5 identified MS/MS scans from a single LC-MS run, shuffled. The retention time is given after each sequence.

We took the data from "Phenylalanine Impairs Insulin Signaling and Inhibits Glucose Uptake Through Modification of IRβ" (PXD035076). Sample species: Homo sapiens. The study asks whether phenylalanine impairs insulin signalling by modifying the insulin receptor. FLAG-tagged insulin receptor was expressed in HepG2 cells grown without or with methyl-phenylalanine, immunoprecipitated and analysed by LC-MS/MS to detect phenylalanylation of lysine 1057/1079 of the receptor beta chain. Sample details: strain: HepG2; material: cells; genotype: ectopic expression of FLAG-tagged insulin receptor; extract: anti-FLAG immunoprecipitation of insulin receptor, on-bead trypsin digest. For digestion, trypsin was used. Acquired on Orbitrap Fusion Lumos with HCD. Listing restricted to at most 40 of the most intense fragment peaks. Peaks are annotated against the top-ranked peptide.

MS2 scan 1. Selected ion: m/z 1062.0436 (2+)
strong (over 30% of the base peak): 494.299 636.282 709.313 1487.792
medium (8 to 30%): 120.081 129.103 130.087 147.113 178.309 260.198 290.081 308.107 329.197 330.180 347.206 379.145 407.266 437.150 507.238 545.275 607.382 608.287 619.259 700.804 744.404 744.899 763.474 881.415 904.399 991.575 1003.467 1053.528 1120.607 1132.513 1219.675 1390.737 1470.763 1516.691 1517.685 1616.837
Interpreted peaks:
147.113,y1 +K
260.198,y2 +I
407.266,y3 +F
494.299,y4 +S
607.382,y5 +L
763.474,y7 +GV
1120.607,y10 +ENN
1219.675,y11 +V
1390.737,y13 +GN
1487.792,y14 +P
744.404,y14^2
1616.837,y15 +E
347.206,b3 +KAF
507.238,b4 +C[Carbamidomethyl]
636.282,b5 +E
904.399,b8 +PGN
1003.467,b9 +V
1132.513,b10 +E
709.313,b13^2 +NNG
1516.691,b14 +V
129.103,y1-H2O
130.087,y1-NH3
1470.763,y14-NH3
329.197,b3-H2O
330.180,b3-NH3
619.259,b5-NH3
700.804,b13-NH3^2
608.287,a5
1053.528,parent-NH3^2
290.081,int. C[Carbamidomethyl]E
308.107,int. FC[Carbamidomethyl]
379.145,int. AFC[Carbamidomethyl]
437.150,int. FC[Carbamidomethyl]E
120.081,immonium F
744.899,y14^2+i
1517.685,b14+i
Match: KAFC[Carbamidomethyl]EPGNVENNGVLSFIK 0.90
RT (min): 48.0

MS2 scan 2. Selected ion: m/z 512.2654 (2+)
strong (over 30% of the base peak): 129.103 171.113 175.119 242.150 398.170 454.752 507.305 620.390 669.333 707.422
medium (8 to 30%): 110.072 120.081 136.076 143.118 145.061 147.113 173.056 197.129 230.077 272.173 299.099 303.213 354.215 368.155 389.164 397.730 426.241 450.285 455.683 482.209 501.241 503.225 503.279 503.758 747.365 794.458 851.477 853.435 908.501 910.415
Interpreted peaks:
175.119,y1 +R
303.213,y2 +K
450.285,y3 +F
507.305,y4 +G
620.390,y5 +L
707.422,y6 +S
354.215,y6^2
794.458,y7 +S
397.730,y7^2
851.477,y8 +G
426.241,y8^2
908.501,y9 +G
454.752,y9^2
173.056,b2 +DG
230.077,b3 +G
299.099,b4-H2O
145.061,a2
143.118,int. LG-CO
171.113,int. LG
120.081,immonium F
Match: DGGSSLGFKR 0.99
RT (min): 18.3

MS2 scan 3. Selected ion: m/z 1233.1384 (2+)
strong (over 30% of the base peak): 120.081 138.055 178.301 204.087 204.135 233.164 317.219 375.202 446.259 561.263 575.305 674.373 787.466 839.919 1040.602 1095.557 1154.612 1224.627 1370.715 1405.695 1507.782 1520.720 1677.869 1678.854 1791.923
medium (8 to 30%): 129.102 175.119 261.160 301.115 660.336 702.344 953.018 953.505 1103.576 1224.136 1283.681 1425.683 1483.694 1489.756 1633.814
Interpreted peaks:
204.135,y2 +GK
317.219,y3 +L
446.259,y4 +E
575.305,y5 +E
674.373,y6 +V
787.466,y7 +L
1040.602,y10 +GPV
1283.681,y12 +EN
1370.715,y13 +S
1507.782,y14 +H
1677.869,y16 +GI
953.018,y18^2 +VQ
261.160,b2 +FL
375.202,b3 +N
561.263,b5 +AD
660.336,b6 +V
1095.557,b10
1425.683,b13 +SEN
839.919,b16^2 +GPV
1791.923,b17 +L
129.102,y1-H2O
1489.756,y14-H2O
233.164,a2
1224.136,parent-H2O^2
1224.627,parent-NH3^2
301.115,int. NAD
120.081,immonium F
Match: FLNADVQGIHSENGPVLVEELGK 0.99
RT (min): 49.6

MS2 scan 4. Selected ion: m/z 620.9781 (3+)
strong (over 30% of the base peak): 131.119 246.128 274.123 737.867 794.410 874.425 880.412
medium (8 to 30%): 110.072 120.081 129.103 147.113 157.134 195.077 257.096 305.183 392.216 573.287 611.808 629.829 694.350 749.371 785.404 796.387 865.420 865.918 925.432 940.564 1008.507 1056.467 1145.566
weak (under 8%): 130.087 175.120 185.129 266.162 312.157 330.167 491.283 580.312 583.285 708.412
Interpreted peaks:
147.113,y1 +K
305.183,y3 +GT
392.216,y4 +S
491.283,y5 +V
749.371,y7 +EE
880.412,y8 +M
1008.507,y9 +K
1145.566,y10 +H
573.287,y10^2
629.829,y11^2 +I
694.350,y12^2 +E
737.867,y13^2 +S
794.410,y14^2 +L
874.425,y15^2 +C[Carbamidomethyl]
583.285,y15^3
274.123,b2 +LC[Carbamidomethyl]
129.103,y1-H2O
130.087,y1-NH3
785.404,y14-H2O^2
865.420,y15-H2O^2
865.918,y15-NH3^2
246.128,a2
266.162,int. HK
312.157,int. LSE-H2O
330.167,int. LSE
110.072,immonium H
Match: LC[Carbamidomethyl]LSEIHKMEEVSGTK 0.99
RT (min): 33.3

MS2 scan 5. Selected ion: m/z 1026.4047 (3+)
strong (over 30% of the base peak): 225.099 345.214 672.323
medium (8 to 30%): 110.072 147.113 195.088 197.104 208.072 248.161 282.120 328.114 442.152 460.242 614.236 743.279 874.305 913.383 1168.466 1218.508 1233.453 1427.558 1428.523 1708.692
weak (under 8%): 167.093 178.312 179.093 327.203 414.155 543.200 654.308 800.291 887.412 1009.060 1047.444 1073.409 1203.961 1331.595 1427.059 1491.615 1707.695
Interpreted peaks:
147.113,y1 +K
248.161,y2 +T
345.214,y3 +P
460.242,y4 +D
672.323,y6 +PD
887.412,y8 +SQ
1047.444,y9 +C[Carbamidomethyl]
1218.508,y11 +GN
1331.595,y12 +L
1491.615,y13 +C[Carbamidomethyl]
1707.695,y15 +SE
1427.059,y25^2
225.099,b2 +SH
282.120,b3 +G
442.152,b4 +C[Carbamidomethyl]
543.200,b5 +T
614.236,b6 +A
743.279,b7 +E
913.383,b9 +GL
1073.409,b10 +C[Carbamidomethyl]
1233.453,b11 +C[Carbamidomethyl]
327.203,y3-H2O
654.308,y6-H2O
197.104,a2
414.155,a4
167.093,int. HG-CO
195.088,int. HG
328.114,int. PDD
110.072,immonium H
1427.558,y25^2+i
1708.692,y15+i
Match: SHGC[Carbamidomethyl]TAEGLC[Carbamidomethyl]C[Carbamidomethyl]HSEC[Carbamidomethyl]LGNC[Carbamidomethyl]SQPDDPTK 0.99
RT (min): 18.7